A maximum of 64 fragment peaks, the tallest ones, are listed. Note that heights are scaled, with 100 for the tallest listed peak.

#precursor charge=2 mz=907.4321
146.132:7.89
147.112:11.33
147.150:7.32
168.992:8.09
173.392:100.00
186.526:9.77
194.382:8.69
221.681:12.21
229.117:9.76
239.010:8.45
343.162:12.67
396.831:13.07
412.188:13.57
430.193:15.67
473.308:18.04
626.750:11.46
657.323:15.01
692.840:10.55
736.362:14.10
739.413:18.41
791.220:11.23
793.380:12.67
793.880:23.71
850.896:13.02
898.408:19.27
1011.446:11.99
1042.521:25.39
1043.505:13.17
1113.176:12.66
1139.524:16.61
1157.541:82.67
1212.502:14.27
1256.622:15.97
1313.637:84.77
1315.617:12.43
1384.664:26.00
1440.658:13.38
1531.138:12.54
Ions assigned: 147.11 is y1 | 229.12 is b2 | 343.16 is b3 | 412.19 is b4-H2O | 430.19 is b4 | 473.31 is y4 | 657.32 is b7 | 692.84 is y13²⁺ | 736.36 is y14²⁺ | 739.41 is y6 | 793.38 is y15²⁺ | 793.88 is y15²⁺ isotope | 850.90 is y16²⁺ | 1042.52 is y9 | 1139.52 is y10-H2O | 1157.54 is y10 | 1212.50 is b12 | 1256.62 is y11 | 1313.64 is y12 | 1384.66 is y13
Assignment: IDNSAGVDTSDHEVNIK
Est. probability: 99%
Other candidates: n/a
Modifications: none
Theoretical neutral mass: 1812.8490 Da
Precursor error: +0.4 ppm
Intensity explained: 61%
Backbone bonds with an ion: 12 of 16
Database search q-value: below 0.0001
Protein's organism: Ferrimicrobium acidiphilum
Peptide ends: one end was not made by the enzyme
Residues whose order the peaks leave open: T9-D11, V14-I16

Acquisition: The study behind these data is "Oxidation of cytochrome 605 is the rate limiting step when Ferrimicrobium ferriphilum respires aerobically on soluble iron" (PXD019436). Species: Ferrimicrobium acidiphilum DSM 19497. Cleaved with trypsin. The instrument was Orbitrap Fusion, and the fragmentation method was HCD.